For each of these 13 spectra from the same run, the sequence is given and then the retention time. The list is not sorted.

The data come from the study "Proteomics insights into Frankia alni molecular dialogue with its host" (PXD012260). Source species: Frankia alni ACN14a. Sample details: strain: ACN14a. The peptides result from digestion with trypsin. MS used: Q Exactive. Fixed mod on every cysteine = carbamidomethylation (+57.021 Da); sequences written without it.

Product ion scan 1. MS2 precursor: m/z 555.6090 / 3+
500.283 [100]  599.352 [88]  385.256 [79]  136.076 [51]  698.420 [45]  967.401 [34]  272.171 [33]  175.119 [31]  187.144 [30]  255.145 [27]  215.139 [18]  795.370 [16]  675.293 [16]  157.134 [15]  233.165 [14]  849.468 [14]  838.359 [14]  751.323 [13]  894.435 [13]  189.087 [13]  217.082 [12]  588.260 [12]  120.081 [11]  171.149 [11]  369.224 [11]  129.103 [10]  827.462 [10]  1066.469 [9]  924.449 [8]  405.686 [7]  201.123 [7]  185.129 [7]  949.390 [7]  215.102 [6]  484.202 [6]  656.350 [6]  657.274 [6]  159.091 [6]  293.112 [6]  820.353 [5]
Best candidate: SEDKGASYEVVDIPR [99%]
What each peak is:
- 136.076: imm(Y)
- 175.119: y_1
- 189.087: a_2
- 215.102: int(VD)
- 217.082: b_2
- 255.145: y_2-NH3
- 272.171: y_2
- 293.112: int(YE)
- 385.256: y_3
- 484.202: b_9²⁺
- 500.283: y_4
- 588.260: b_6
- 599.352: y_5
- 675.293: b_7
- 698.420: y_6
- 820.353: b_8-H2O
- 827.462: y_7
- 838.359: b_8
- 949.390: b_9-H2O
- 967.401: b_9
- 1066.469: b_10
Elution time: 35.9 minutes

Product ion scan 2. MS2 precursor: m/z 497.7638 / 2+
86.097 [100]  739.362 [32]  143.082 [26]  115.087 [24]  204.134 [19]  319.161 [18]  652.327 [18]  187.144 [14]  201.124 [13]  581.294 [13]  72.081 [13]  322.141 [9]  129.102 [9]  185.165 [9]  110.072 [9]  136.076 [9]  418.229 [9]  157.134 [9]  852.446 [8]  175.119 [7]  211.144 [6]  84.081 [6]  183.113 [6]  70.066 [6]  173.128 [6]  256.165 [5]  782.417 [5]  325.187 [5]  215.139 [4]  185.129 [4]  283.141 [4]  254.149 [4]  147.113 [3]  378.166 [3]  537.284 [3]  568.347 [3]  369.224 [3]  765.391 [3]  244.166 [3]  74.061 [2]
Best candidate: AALSAYVDGK [99%]
What each peak is:
- 72.081: imm(V)
- 84.081: imm(K-NH3)
- 86.097: imm(L/I)
- 115.087: a_2
- 129.102: y_1-H2O
- 136.076: imm(Y)
- 143.082: b_2
- 147.113: y_1
- 157.134: int(AL-CO)
- 173.128: int(LS-CO)
- 183.113: int(LS-H2O)
- 185.129: int(AL)
- 201.124: int(LS)
- 204.134: y_2
- 256.165: b_3
- 319.161: y_3
- 322.141: int(SAY)
- 325.187: b_4-H2O
- 378.166: int(YVD)
- 418.229: y_4
- 581.294: y_5
- 652.327: y_6
- 739.362: y_7
- 852.446: y_8
Elution time: 32.6 minutes

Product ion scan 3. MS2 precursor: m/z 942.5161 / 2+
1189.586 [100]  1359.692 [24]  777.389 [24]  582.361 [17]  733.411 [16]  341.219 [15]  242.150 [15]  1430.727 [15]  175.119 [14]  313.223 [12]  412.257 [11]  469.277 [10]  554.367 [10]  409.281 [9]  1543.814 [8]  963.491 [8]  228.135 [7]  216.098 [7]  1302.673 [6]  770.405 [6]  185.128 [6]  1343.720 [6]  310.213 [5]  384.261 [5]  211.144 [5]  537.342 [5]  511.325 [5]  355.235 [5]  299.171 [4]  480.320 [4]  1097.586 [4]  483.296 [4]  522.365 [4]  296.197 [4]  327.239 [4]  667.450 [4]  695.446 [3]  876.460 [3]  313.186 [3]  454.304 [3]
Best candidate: IAGVLAGLPESVPGYAVDR [99%]
What each peak is:
- 175.119: y_1
- 185.128: b_2
- 211.144: int(LP)
- 228.135: int(AGV)
- 242.150: b_3
- 313.223: a_4
- 341.219: b_4
- 355.235: int(LAGL)
- 454.304: b_5
- 554.367: a_7
- 582.361: b_7
- 667.450: a_8
- 695.446: b_8
- 777.389: y_7
- 876.460: y_8
- 963.491: y_9
- 1189.586: y_11
- 1302.673: y_12
- 1359.692: y_13
- 1430.727: y_14
- 1543.814: y_15
Elution time: 55.4 minutes

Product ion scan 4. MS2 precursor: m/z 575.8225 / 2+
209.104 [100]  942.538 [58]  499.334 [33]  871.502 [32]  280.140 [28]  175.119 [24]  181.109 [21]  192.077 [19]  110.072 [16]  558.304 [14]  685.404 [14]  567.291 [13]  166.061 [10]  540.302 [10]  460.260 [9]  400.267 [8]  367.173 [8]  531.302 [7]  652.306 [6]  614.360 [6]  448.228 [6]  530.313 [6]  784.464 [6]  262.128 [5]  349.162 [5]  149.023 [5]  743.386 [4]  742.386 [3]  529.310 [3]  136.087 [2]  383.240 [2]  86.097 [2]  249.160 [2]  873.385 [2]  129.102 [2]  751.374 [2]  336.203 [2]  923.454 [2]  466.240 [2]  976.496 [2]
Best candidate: AHASVADVPKR [99%]
What each peak is:
- 110.072: imm(H)
- 175.119: y_1
- 181.109: a_2
- 209.104: b_2
- 262.128: b_3-H2O
- 280.140: b_3
- 349.162: b_4-H2O
- 367.173: b_4
- 383.240: y_3-NH3
- 400.267: y_3
- 448.228: b_5-H2O
- 466.240: b_5
- 499.334: y_4
- 540.302: y_10²⁺
- 614.360: y_5
- 652.306: b_7
- 685.404: y_6
- 751.374: b_8
- 784.464: y_7
- 871.502: y_8
- 942.538: y_9
Elution time: 10.9 minutes

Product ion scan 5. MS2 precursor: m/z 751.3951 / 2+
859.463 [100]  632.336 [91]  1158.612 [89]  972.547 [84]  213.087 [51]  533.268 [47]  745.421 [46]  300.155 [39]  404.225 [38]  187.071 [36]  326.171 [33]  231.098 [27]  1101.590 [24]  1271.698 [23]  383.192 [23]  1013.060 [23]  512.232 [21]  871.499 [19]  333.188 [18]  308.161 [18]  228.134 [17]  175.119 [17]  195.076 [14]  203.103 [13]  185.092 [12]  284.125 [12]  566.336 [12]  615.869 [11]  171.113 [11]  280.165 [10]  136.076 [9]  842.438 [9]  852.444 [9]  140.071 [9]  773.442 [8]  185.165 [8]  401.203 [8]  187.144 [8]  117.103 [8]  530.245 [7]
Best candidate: ETLGELNIVEAGTR [99%]
What each peak is:
- 171.113: int(LG)
- 175.119: y_1
- 187.071: int(GE)
- 203.103: a_2
- 213.087: b_2-H2O
- 228.134: int(LN)
- 231.098: b_2
- 300.155: int(LGE)
- 326.171: b_3-H2O
- 333.188: y_3
- 383.192: b_4-H2O
- 401.203: b_4
- 404.225: y_4
- 512.232: b_5-H2O
- 530.245: b_5
- 533.268: y_5
- 632.336: y_6
- 745.421: y_7
- 842.438: y_8-NH3
- 852.444: b_8-H2O
- 859.463: y_8
- 972.547: y_9
- 1101.590: y_10
- 1158.612: y_11
- 1271.698: y_12
Elution time: 49.5 minutes

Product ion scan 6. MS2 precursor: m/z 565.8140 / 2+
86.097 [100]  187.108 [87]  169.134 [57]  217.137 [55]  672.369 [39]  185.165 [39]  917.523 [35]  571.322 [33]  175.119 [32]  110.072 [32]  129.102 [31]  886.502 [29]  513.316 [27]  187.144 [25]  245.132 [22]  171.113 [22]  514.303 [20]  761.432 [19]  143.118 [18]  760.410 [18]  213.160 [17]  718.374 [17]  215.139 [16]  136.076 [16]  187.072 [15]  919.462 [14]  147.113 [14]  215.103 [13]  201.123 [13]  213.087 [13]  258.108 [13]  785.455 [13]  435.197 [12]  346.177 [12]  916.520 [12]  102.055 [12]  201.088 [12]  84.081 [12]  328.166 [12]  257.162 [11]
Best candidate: LMTLTGPGGVGK [99%]
What each peak is:
- 84.081: imm(K-NH3)
- 86.097: imm(L/I)
- 129.102: y_1-H2O
- 147.113: y_1
- 187.108: y_2-NH3
- 187.144: int(TL-CO)
- 215.139: int(TL)
- 217.137: a_2
- 245.132: b_2
- 328.166: b_3-H2O
- 346.177: b_3
- 514.303: y_6
- 571.322: y_7
- 672.369: y_8
- 785.455: y_9
- 886.502: y_10
Elution time: 38.6 minutes

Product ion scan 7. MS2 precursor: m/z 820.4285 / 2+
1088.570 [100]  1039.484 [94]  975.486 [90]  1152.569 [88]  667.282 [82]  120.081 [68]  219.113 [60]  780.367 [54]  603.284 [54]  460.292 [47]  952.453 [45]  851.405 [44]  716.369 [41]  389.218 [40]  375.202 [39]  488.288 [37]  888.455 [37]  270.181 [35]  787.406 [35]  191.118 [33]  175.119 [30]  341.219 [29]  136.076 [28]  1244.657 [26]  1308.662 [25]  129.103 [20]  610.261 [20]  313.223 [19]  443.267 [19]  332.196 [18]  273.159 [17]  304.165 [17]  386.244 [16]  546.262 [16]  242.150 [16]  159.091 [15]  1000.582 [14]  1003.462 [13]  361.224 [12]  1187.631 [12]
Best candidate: FALGVLSTALGGGM(ox)SSR [99%]
What each peak is:
- 120.081: imm(F)
- 175.119: y_1
- 191.118: a_2
- 219.113: b_2
- 242.150: int(ALG)
- 270.181: int(LGV)
- 332.196: b_3
- 341.219: int(ALGV)
- 361.224: a_4
- 389.218: b_4
- 460.292: a_5
- 488.288: b_5
- 546.262: y_6-CH4SO
- 603.284: y_7-CH4SO
- 610.261: y_6
- 667.282: y_7
- 716.369: y_8-CH4SO
- 780.367: y_8
- 787.406: y_9-CH4SO
- 851.405: y_9
- 888.455: y_10-CH4SO
- 952.453: y_10
- 975.486: y_11-CH4SO
- 1039.484: y_11
- 1088.570: y_12-CH4SO
- 1152.569: y_12
- 1187.631: y_13-CH4SO
- 1244.657: y_14-CH4SO
- 1308.662: y_14
Elution time: 56.0 minutes

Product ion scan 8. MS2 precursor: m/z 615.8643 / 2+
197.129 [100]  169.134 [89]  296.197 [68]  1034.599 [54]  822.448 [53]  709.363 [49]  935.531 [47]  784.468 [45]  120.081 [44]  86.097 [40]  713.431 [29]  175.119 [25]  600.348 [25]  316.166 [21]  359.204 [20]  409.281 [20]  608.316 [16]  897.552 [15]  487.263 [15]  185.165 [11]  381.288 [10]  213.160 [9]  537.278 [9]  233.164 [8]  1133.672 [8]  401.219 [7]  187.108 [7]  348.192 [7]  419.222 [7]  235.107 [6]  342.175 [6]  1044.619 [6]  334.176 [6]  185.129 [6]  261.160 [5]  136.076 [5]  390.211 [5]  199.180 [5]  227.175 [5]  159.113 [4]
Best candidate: VSFLALLQPSR [99%]
What each peak is:
- 86.097: imm(L/I)
- 120.081: imm(F)
- 159.113: a_2
- 175.119: y_1
- 187.108: b_2
- 316.166: b_3-H2O
- 334.176: b_3
- 342.175: y_3-NH3
- 348.192: int(SFL)
- 359.204: y_3
- 487.263: y_4
- 600.348: y_5
- 713.431: y_6
- 784.468: y_7
- 897.552: y_8
- 1044.619: y_9
Elution time: 57.8 minutes

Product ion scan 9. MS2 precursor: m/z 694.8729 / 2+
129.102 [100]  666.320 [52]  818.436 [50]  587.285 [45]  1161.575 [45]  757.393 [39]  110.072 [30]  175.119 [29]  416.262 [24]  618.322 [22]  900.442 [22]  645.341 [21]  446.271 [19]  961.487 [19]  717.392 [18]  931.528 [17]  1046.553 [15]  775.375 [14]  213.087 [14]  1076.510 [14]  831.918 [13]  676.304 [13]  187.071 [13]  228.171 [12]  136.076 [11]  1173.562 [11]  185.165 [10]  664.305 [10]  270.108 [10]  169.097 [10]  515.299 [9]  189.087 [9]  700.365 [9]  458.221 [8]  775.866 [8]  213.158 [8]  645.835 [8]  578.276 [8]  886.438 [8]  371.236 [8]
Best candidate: VKDDITVGDLSAR [99%]
What each peak is:
- 175.119: y_1
- 228.171: b_2
- 446.271: y_4
- 458.221: b_4
- 618.322: y_6
- 645.341: y_12²⁺
- 700.365: y_7-NH3
- 717.392: y_7
- 818.436: y_8
- 931.528: y_9
- 1046.553: y_10
- 1161.575: y_11
Likely co-fragmented peptide: DTPDGFGGQGSPVR [z=2] - y_8 757.393, y_10 961.487, y_11 1076.510, y_12 1173.562
Elution time: 32.6 minutes

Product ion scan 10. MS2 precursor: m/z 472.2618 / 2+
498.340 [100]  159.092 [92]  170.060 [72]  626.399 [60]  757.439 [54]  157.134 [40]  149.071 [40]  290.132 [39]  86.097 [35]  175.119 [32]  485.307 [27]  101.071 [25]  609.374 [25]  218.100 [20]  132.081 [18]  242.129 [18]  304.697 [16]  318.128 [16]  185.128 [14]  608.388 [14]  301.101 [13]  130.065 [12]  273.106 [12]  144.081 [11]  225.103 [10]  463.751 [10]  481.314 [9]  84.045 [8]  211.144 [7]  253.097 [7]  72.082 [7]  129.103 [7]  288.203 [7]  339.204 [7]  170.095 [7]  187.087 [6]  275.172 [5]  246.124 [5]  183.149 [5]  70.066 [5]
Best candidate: WMQPLLR [99%]
What each peak is:
- 70.066: imm(P)
- 84.045: imm(Q-NH3)
- 86.097: imm(L/I)
- 101.071: imm(Q)
- 159.092: imm(W)
- 175.119: y_1
- 183.149: int(PL-CO)
- 211.144: int(PL)
- 288.203: y_2
- 290.132: a_2
- 318.128: b_2
- 339.204: int(QPL)
- 463.751: prec-NH3²⁺
- 481.314: y_4-NH3
- 498.340: y_4
- 609.374: y_5-NH3
- 626.399: y_5
- 757.439: y_6
Elution time: 46.1 minutes

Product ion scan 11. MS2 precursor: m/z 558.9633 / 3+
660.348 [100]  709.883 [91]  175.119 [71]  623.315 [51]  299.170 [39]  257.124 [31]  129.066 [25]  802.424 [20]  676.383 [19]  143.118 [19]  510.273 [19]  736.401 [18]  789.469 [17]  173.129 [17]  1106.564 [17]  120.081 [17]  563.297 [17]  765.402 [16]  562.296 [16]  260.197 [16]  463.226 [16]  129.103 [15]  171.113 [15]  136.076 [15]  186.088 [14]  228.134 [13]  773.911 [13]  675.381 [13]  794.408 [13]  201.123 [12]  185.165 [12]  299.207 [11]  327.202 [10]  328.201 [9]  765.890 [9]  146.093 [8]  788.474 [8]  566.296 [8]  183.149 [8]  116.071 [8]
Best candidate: AGQVGRPCLLGYIDR [99%]
What each peak is:
- 129.066: b_2
- 136.076: imm(Y)
- 143.118: int(LG-CO)
- 171.113: int(LG)
- 175.119: y_1
- 186.088: int(GQ)
- 228.134: int(QV)
- 257.124: b_3
- 566.296: y_4
- 623.315: y_5
- 660.348: y_11²⁺
- 709.883: y_12²⁺
- 736.401: y_6
- 765.402: y_13-NH3²⁺
- 773.911: y_13²⁺
- 802.424: y_14²⁺
- 1106.564: y_9
Elution time: 43.1 minutes

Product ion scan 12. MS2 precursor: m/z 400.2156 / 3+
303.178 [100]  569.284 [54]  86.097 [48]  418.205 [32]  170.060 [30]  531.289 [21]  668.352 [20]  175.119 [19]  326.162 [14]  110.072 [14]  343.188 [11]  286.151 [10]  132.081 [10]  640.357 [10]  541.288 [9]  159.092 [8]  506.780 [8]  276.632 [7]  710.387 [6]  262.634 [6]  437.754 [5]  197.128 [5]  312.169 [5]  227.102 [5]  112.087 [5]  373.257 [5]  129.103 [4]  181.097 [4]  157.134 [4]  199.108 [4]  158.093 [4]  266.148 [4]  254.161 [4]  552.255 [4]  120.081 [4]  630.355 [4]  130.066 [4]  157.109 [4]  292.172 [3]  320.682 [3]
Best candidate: WRPEVLDQR [99%]
What each peak is:
- 86.097: imm(L/I)
- 112.087: imm(R-NH3)
- 157.109: y_1-H2O
- 158.093: y_1-NH3
- 159.092: imm(W)
- 175.119: y_1
- 199.108: int(PE-CO)
- 227.102: int(PE)
- 254.161: int(RP)
- 266.148: y_4²⁺
- 276.632: b_4-NH3²⁺
- 286.151: y_2-NH3
- 303.178: y_2
- 326.162: b_2-NH3
- 343.188: b_2
- 418.205: y_3
- 506.780: y_8²⁺
- 531.289: y_4
- 541.288: a_4
- 552.255: b_4-NH3
- 569.284: b_4
- 630.355: y_5
- 640.357: a_5
- 668.352: b_5
Elution time: 31.9 minutes

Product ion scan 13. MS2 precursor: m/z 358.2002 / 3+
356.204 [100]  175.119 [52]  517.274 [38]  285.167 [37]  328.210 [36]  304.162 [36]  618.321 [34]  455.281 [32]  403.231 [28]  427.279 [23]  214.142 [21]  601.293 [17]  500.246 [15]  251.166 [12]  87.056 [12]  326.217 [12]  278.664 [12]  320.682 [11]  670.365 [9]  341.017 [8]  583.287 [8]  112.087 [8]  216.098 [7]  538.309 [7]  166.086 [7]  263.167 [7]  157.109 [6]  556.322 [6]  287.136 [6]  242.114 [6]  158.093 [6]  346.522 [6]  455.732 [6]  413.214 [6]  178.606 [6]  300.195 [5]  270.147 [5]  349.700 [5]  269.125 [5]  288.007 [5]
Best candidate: RQAVTNVER [99%]
What each peak is:
- 87.056: imm(N)
- 112.087: imm(R-NH3)
- 157.109: y_1-H2O
- 158.093: y_1-NH3
- 175.119: y_1
- 178.606: b_3²⁺
- 216.098: int(TN)
- 270.147: b_5-NH3²⁺
- 278.664: b_5²⁺
- 285.167: b_2
- 287.136: y_2-NH3
- 304.162: y_2
- 328.210: a_3
- 356.204: b_3
- 403.231: y_3
- 500.246: y_4-NH3
- 517.274: y_4
- 538.309: b_5-H2O
- 556.322: b_5
- 601.293: y_5-NH3
- 618.321: y_5
- 670.365: b_6
Elution time: 9.5 minutes